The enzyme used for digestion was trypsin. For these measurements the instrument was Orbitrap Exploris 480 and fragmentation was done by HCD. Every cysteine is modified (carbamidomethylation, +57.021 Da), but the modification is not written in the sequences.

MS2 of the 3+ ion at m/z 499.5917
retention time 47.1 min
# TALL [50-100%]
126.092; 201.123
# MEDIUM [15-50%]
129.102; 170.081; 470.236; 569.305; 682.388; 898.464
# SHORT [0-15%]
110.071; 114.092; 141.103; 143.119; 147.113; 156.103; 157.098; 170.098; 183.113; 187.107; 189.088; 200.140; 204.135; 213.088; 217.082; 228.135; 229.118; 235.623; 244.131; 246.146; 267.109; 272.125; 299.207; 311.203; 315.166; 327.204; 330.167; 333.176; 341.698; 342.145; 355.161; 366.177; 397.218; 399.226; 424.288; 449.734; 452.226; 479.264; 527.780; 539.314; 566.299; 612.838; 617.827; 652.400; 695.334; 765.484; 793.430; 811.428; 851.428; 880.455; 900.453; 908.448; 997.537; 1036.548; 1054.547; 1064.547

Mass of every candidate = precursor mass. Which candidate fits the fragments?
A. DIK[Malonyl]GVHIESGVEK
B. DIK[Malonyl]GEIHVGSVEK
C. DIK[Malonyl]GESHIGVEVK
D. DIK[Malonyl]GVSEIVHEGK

Candidate D, DIK[Malonyl]GVSEIVHEGK.

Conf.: confident, 99%
Fragment matches: y1 147.113 | y2 204.135 | y3 333.176 | y4 470.236 | y4^2 235.623 | y5 569.305 | y6 682.388 | y6^2 341.698 | y7 811.428 | y8 898.464 | y8^2 449.734 | y9 997.537 | y10 1054.547 | y10^2 527.780 | b2 229.118 | y1-H2O 129.102 | y2-NH3 187.107 | y3-H2O 315.166 | y4-H2O 452.226 | y7-H2O^2 397.218 | y8-H2O 880.455 | y10-H2O 1036.548 | a2 201.123 | internal GV 157.098 | internal SE-CO 189.088 | internal SE 217.082 | internal GVS 244.131 | internal HE 267.109 | internal K[Malonyl]G 272.125 | internal SEI 330.167 | internal VHE 366.177 | internal EIVH 479.264 | H immonium 110.071